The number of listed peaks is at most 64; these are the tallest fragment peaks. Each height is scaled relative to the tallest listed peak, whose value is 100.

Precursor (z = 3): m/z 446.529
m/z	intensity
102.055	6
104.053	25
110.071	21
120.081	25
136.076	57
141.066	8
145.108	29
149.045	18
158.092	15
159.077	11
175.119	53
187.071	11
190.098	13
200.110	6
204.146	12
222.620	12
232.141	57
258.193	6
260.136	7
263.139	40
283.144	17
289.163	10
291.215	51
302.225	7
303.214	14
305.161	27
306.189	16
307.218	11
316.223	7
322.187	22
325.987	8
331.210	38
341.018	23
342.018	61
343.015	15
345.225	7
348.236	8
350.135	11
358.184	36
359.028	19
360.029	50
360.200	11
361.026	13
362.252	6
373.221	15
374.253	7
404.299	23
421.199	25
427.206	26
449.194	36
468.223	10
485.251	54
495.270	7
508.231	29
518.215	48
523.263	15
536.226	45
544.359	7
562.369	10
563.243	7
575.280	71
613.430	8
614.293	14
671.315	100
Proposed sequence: [iTRAQ4plex]-SGC[Carbamidomethyl]SMGEYFR (0.99)
Modifications: an iTRAQ 4-plex tag on the N-terminus and carbamidomethylation on C3; Molecular formula: C53[13C]3H84N15[15N]O18S2; Protein's organism: Mus musculus
What each peak is:
immonium E: 102.055
immonium M: 104.053
immonium F: 120.081
immonium Y: 136.076
intact tag: 145.108
y1-NH3: 158.092
internal-GE-CO: 159.077
y1: 175.119
internal-GE: 187.071
a1: 204.146
b1: 232.141
b2: 289.163
y2-NH3: 305.161
y2: 322.187
internal-GEY: 350.135
a3: 421.199
b3: 449.194
y3-NH3: 468.223
y3: 485.251
a4: 508.231
b4-H2O: 518.215
b4: 536.226
y4: 614.293
y5: 671.315

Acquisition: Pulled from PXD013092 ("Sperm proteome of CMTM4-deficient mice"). Sample from Mus musculus. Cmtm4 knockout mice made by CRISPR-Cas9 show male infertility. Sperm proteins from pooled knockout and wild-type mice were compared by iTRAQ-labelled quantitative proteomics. Sample conditions: material: sperm; itraq mix: Cmtm4 knockout and wild type. The enzyme used for digestion was trypsin. Measured on Q Exactive.